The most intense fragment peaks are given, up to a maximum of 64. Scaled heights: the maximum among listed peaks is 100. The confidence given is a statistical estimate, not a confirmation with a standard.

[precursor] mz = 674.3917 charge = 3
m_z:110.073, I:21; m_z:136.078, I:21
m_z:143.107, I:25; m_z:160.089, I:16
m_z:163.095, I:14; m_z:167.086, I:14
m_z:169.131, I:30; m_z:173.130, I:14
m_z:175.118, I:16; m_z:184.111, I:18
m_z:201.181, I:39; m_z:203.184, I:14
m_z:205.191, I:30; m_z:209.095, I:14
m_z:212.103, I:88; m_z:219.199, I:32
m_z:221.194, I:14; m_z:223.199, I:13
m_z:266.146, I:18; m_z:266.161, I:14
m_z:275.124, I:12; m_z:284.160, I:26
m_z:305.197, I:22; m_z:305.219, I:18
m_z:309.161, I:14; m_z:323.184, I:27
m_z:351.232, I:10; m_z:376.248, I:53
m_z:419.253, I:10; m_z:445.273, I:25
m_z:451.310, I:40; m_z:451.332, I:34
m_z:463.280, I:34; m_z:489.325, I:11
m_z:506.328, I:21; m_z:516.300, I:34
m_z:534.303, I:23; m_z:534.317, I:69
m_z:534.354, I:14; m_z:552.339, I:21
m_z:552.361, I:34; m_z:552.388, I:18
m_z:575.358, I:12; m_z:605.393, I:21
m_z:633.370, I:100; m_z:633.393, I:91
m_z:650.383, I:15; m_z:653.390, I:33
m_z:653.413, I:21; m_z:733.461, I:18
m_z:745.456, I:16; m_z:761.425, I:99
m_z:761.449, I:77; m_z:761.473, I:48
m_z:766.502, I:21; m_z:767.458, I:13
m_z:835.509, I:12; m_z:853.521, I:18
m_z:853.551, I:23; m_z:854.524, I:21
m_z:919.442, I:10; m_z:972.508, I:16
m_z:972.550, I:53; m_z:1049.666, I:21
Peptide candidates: {"[+304.2054]-ASAVQPNPVSLTTK[+304.2054]": 0.99}
Modifications: an iTRAQ 8-plex tag on the N-terminus and an iTRAQ 8-plex tag on K14
Precursor error: -12.1 ppm
Bond coverage: 11 of 13
Protein match: RING-type E3 ubiquitin transferase (TRIM25, K7ZPW2)
Order not fixed by the main ion series: P6-N7, P8-V9
Matched peaks: internal-PVS = 284.160; b1 = 376.248; b2-H2O = 445.273; y1 = 451.310; b2 = 463.280; a3 = 506.328; b3-H2O = 516.300; b3 = 534.317; y2-H2O = 534.354; y2 = 552.361; a4 = 605.393; b4 = 633.393; y3 = 653.413; b5 = 761.449; y4 = 766.502; y5-H2O = 835.509; y5 = 853.521; b7 = 972.550; y7 = 1049.666

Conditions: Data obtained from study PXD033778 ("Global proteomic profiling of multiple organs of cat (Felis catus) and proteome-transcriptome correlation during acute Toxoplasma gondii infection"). Species sampled: Felis catus. Conditions of this sample: time: 7 days post-infection. The enzyme used for digestion was trypsin. The instrument in this experiment was TripleTOF 5600.